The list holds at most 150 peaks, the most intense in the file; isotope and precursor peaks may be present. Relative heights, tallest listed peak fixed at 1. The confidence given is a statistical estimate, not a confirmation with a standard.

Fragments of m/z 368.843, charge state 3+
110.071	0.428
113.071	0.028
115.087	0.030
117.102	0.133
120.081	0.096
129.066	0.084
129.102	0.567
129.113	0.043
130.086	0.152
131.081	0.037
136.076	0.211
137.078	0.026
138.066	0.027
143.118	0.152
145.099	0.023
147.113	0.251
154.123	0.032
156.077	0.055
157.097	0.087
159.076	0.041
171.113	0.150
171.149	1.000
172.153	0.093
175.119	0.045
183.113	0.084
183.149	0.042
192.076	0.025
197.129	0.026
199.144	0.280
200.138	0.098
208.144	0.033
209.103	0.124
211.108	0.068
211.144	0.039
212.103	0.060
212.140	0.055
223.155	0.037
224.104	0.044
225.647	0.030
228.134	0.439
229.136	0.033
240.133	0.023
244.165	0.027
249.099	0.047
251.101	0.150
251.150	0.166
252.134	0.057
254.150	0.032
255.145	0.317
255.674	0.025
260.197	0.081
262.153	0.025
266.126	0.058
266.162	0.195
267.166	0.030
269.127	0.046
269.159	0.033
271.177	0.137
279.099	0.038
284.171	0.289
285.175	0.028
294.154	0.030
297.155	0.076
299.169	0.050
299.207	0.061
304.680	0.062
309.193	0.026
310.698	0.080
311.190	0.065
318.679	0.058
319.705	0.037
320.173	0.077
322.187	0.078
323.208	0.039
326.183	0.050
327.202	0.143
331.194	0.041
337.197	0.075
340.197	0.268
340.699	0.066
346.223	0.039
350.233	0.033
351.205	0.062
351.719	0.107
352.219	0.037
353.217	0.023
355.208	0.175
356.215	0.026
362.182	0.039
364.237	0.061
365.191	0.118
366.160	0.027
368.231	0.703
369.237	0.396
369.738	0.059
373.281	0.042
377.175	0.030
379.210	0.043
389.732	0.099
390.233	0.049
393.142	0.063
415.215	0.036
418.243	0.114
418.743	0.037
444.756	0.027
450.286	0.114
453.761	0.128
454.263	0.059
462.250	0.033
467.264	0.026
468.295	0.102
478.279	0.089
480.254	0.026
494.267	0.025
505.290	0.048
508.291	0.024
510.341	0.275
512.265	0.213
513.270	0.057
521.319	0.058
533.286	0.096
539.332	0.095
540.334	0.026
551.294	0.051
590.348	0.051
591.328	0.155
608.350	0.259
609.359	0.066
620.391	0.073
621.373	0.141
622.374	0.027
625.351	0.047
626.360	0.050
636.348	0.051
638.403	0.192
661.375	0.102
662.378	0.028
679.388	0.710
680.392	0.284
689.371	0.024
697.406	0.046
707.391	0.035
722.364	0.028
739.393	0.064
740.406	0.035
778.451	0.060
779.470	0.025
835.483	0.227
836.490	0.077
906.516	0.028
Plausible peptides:
- YRC[Methylthio]DAKFR, 90%
Modified residues: methylthio (MMTS) blocking on C3; Molecular formula: C47H73N15O12S2; Calculated monoisotopic mass: 1103.5005 Da; Bond coverage: 6 of 7; From protein: Similar to phospholipase A2, group XIIB, isoform CRA_c (Pla2g12b, A6K3U7); Location: 127-134; Organism: Rattus norvegicus; Observed mass: 1103.507 Da
Peak labels: 175.119 y1, 322.187 y2, 450.286 y3, 225.647 y3++, 521.319 y4, 636.348 y5, 318.679 y5++, 320.173 b2, 120.081 immonium F, 129.113 immonium R, 136.076 immonium Y, 137.078 immonium Y iso1

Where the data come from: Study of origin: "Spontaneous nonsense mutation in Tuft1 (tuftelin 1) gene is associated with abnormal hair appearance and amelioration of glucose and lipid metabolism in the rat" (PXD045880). Origin (species): Rattus norvegicus. Proteolytic enzyme: trypsin. Setup: Orbitrap Exploris 480, HCD.